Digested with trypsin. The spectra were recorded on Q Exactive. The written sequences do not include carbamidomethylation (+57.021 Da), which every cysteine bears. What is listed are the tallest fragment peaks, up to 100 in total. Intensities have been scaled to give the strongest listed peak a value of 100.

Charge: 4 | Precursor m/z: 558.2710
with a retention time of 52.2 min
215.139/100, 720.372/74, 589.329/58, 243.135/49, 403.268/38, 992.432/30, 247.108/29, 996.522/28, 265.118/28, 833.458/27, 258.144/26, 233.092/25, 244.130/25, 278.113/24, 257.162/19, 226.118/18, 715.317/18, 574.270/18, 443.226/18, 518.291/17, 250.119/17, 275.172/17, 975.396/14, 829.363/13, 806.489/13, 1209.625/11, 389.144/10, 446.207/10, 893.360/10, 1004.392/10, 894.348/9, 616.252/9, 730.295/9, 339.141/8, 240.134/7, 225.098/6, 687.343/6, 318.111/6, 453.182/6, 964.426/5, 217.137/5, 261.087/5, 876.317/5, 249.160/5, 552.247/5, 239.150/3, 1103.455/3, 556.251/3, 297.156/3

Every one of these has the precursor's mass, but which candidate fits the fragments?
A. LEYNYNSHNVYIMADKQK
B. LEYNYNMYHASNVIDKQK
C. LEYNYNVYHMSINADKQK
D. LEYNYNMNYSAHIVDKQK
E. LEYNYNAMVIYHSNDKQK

A
Matched b and y ion counts: 9 for A, 4 for B, 5 for C, 4 for D and 4 for E.

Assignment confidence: 99%
Peak assignments: 215.139 -> a2; 225.098 -> internal SH; 243.135 -> b2; 244.130 -> internal DK; 250.119 -> internal YN-CO; 257.162 -> y2-H2O; 258.144 -> y2-NH3; 275.172 -> y2; 278.113 -> internal YN; 318.111 -> internal MAD; 339.141 -> internal NSH; 403.268 -> y3; 443.226 -> internal ADKQ; 446.207 -> internal MADK; 453.182 -> internal NSHN; 518.291 -> y4; 589.329 -> y5; 720.372 -> y6; 833.458 -> y7; 996.522 -> y8; 1209.625 -> y10